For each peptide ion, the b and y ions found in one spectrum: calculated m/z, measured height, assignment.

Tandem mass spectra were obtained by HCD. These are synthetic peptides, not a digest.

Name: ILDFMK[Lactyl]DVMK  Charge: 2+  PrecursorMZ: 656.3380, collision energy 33
BEGIN PEAKS
147.1128; 247 [y1]
227.1754; 208 [b2]
278.1533; 113 [y2]
342.2024; 135 [b3]
377.2217; 133 [y3]
485.7404; 28 [y7++]
492.2487; 202 [y4]
517.7650; 27 [b8++]
692.3647; 296 [y5]
823.4052; 269 [y6]
970.4736; 336 [y7]
1034.5227; 34 [b8]
1085.5006; 1000 [y8]
1198.5846; 254 [y9]
END PEAKS

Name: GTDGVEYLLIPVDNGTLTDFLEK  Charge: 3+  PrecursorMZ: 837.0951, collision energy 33
BEGIN PEAKS
147.1128; 1000 [y1]
276.1554; 408 [y2]
536.3079; 374 [y4]
724.8670; 360 [y13++]
752.3825; 502 [y6]
835.3832; 239 [b8]
865.4666; 453 [y7]
948.4673; 320 [b9]
1023.5357; 333 [y9]
1061.5514; 226 [b10]
1252.6056; 569 [y11]
1448.7268; 402 [y13]
END PEAKS

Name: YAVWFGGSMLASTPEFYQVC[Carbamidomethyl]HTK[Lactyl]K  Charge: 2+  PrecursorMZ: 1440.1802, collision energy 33
BEGIN PEAKS
235.1077; 1000 [b2]
334.1761; 787 [b3]
347.2289; 342 [y2]
448.2766; 313 [y3]
520.2554; 447 [b4]
585.3355; 290 [y4]
END PEAKS